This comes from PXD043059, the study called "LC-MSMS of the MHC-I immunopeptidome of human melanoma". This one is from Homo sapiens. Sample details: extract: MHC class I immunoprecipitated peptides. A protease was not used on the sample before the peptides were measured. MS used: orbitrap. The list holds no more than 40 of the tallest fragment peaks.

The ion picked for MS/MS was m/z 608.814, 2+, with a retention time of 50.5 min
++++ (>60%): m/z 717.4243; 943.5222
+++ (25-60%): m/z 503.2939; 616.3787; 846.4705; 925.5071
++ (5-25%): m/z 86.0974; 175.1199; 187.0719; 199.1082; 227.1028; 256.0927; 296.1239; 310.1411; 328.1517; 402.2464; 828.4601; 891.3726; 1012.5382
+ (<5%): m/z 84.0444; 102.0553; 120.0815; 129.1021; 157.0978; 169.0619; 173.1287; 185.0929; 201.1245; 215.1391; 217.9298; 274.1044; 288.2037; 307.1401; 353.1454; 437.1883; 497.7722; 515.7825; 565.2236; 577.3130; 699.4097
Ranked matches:
1. EGSPETLTNLR (prob. 0.99)
PTMs: none; Share of listed intensity explained: 92%; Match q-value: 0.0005; From protein: Very-long-chain (3R)-3-hydroxyacyl-CoA dehydratase 3 (HACD3, Q9P035); Location: 136-146; Species: Homo sapiens; Observed mass: 1215.613 Da; Order taken from the database: E1-G2
Fragment annotation:
m/z 84.0444: immonium E-H2O
m/z 86.0974: immonium L/I
m/z 102.0553: a1
m/z 157.0978: int. SP-CO
m/z 169.0619: b2-H2O
m/z 175.1199: y1
m/z 185.0929: int. SP
m/z 187.0719: b2
m/z 199.1082: int. PE-CO
m/z 215.1391: int. TL
m/z 227.1028: int. PE
m/z 256.0927: b3-H2O
m/z 274.1044: b3
m/z 288.2037: y2
m/z 310.1411: int. PET-H2O
m/z 328.1517: int. PET
m/z 353.1454: b4-H2O
m/z 402.2464: y3
m/z 503.2939: y4
m/z 515.7825: y9++
m/z 616.3787: y5
m/z 699.4097: y6-H2O
m/z 717.4243: y6
m/z 828.4601: y7-H2O
m/z 846.4705: y7
m/z 925.5071: y8-H2O
m/z 943.5222: y8
m/z 1012.5382: y9-H2O